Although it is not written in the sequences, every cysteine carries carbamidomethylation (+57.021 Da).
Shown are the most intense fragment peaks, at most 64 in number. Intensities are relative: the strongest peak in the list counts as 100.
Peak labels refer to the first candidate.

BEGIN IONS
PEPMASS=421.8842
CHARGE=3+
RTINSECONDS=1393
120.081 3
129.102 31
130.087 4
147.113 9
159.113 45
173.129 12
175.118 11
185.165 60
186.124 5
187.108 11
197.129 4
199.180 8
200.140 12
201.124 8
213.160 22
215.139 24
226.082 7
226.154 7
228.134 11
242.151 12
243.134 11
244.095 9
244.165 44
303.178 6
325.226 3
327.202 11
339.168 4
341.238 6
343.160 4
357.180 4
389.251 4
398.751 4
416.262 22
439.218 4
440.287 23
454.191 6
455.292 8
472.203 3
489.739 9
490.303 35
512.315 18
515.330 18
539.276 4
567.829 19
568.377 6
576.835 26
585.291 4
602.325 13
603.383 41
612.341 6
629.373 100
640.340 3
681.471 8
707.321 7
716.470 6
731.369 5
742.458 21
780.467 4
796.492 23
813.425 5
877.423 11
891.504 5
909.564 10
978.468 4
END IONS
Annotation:
147.113: y1
707.321: y5
877.423: y7
439.218: y7 2+
978.468: y8
489.739: y8 2+
539.276: y9 2+
187.108: b2
129.102: y1-H2O
130.087: y1-NH3
813.425: y7-CH4SO
159.113: a2
120.081: immonium F
Putative peptide: SVVTGIEM[Oxidation]FHK
Estimated probability: 90%
Theoretical neutral mass: 1262.6329 Da | Precursor error: -1.7 ppm | Intensity explained: 16% | Bond coverage: 5 of 10 | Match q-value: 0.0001
Probable co-eluting peptide: IENLDLKPVPK, 3+, precursor 422.59. Ions: b2 243.134, y2 244.165, b3 357.180, y4 440.287, b5 585.291, y6 681.471, y7 796.492

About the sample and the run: Biological source: Scophthalmus maximus. Recorded for this sample: material: liver lipid droplets; time: 48 hours post-injection; treatment: PBS injection (control). Cleaved with trypsin. Acquisition: HCD on Q Exactive HF.